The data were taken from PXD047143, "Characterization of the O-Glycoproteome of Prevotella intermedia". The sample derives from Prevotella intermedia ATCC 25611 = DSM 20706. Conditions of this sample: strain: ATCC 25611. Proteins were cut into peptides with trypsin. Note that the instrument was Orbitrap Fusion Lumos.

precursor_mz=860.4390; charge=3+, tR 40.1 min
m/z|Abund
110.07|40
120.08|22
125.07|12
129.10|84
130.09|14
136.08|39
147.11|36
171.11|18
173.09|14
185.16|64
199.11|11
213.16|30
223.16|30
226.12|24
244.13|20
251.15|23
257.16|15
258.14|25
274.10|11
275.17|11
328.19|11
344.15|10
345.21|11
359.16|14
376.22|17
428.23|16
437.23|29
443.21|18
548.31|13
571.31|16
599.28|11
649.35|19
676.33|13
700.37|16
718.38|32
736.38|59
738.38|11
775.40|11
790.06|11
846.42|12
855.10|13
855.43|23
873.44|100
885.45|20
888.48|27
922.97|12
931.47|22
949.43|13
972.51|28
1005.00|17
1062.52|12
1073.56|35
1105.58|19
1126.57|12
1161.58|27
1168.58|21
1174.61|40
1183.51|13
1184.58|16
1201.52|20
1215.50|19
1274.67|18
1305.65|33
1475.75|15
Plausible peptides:
- VLN(deam)DKFGITDGLMTTVHSTTATQK, probability 0.99
Monoisotopic mass: 2578.2949 Da
Precursor mass error: +0.1 ppm
Share of listed intensity explained: 74%
Bond coverage: 20 of 23
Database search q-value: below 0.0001
Neutral mass: 2578.295 Da
Fragment annotation:
147.11: y1
275.17: y2
376.22: y3
548.31: y5
649.35: y6
736.38: y7
873.44: y8
437.23: y8(2+)
972.51: y9
1073.56: y10
1174.61: y11
1305.65: y12
1475.75: y14
738.38: y14(2+)
846.42: y16(2+)
931.47: y18(2+)
1005.00: y19(2+)
1126.57: y21(2+)
213.16: b2
328.19: b3
443.21: b4
571.31: b5
718.38: b6
775.40: b7
888.48: b8
1161.58: b11
1274.67: b12
129.10: y1-H2O
130.09: y1-NH3
257.16: y2-H2O
258.14: y2-NH3
855.43: y8-H2O
700.37: b6-H2O
185.16: a2
171.11: int. GI
173.09: int. TA
244.13: int. DK
274.10: int. TDG
344.15: int. LN(deam)D
359.16: int. N(deam)DK
110.07: Imm-H
120.08: Imm-F